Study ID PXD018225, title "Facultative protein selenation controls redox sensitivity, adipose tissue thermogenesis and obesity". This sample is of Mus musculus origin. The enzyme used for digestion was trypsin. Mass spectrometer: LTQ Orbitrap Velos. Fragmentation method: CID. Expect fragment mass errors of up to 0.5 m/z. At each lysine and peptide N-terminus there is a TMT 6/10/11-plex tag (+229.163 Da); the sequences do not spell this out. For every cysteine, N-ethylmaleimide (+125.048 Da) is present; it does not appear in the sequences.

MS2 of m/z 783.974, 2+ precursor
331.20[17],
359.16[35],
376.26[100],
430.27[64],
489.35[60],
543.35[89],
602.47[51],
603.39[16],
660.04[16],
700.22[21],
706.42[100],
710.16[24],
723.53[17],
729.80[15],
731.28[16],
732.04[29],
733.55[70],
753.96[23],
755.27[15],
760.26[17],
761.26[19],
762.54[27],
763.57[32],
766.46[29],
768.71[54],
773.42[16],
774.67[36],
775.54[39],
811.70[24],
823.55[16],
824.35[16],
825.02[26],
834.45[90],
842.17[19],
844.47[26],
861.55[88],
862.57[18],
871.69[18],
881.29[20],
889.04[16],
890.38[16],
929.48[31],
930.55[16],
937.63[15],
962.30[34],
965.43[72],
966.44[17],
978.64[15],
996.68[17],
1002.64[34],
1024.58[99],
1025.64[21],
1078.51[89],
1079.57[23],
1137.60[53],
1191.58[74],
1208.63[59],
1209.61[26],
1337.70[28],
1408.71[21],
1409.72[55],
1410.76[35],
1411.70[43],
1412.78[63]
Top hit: EALYQMLLK (confidence 0.99)
Modified residues: only the fixed ones | Matched intensity: 59% | Backbone bonds with an ion: 8 of 8 | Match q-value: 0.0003 | Source protein: Tumor necrosis factor receptor superfamily member 10B (Tnfrsf10b, Q9QZM4) | Residues: 314-322 | Observed mass: 1565.933 Da | Stretches of unproven order: none
Matched peaks: a1 (331.20), b1 (359.16), y1 (376.26), b2 (430.27), y2 (489.35), b3 (543.35), y3 (602.47), y3 isotope (603.39), b4 (706.42), y4 (733.55), precursor-H2O++ (774.67), b5 (834.45), y5-NH3 (844.47), y5 (861.55), y5 isotope (862.57), b6 (965.43), b6 isotope (966.44), y6 (1024.58), y6 isotope (1025.64), b7 (1078.51), b7 isotope (1079.57), y7 (1137.60), b8 (1191.58), y8 (1208.63), y8 isotope (1209.61)